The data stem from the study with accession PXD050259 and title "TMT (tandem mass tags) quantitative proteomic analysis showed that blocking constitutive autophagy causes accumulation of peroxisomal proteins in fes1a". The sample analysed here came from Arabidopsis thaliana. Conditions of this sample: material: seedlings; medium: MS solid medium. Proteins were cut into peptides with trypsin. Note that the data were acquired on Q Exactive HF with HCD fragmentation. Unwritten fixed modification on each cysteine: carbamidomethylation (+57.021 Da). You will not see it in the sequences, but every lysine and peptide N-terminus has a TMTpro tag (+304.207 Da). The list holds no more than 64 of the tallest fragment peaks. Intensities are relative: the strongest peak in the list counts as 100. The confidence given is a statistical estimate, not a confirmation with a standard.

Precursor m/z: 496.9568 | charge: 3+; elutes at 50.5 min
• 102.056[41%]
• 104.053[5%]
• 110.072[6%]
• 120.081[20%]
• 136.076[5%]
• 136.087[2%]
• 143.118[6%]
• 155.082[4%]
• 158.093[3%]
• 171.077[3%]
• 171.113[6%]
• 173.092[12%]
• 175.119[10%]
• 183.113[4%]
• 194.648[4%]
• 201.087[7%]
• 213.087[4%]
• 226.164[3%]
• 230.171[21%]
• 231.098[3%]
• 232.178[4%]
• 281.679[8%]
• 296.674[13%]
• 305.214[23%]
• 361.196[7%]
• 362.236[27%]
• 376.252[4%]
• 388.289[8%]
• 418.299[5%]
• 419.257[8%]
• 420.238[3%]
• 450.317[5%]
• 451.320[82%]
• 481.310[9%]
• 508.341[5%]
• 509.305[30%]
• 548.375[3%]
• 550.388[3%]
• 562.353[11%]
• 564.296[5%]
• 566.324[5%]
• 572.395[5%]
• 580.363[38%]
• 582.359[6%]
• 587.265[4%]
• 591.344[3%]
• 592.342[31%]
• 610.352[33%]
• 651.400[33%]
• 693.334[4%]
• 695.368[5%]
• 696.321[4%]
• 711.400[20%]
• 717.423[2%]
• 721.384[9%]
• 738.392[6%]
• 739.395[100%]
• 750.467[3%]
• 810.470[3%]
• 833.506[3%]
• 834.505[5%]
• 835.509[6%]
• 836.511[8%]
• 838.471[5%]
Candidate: GFTEVAEK
Chance of being right: 99%
Alternative assignments: none
Modifications: only the fixed ones
Precursor error: +0.3 ppm
Matched intensity: 74%
Bonds covered: 7 of 7
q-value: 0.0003
Residues the ladder does not order: none
Annotated peaks: y1 at 451.320, y1++ at 226.164, y2 at 580.363, y3 at 651.400, y4 at 750.467, b1 at 362.236, b2 at 509.305, b3 at 610.352, b4 at 739.395, b5 at 838.471, y2-H2O at 562.353, y2-H2O++ at 281.679, b3-H2O at 592.342, b4-H2O at 721.384, a2 at 481.310, a3 at 582.359, a4 at 711.400, a5 at 810.470, internal VA-CO at 143.118, internal VA at 171.113, internal AE-CO at 173.092, internal AE at 201.087, internal TE-H2O at 213.087, internal TE at 231.098, E immonium at 102.056, F immonium at 120.081, tag ion at 305.214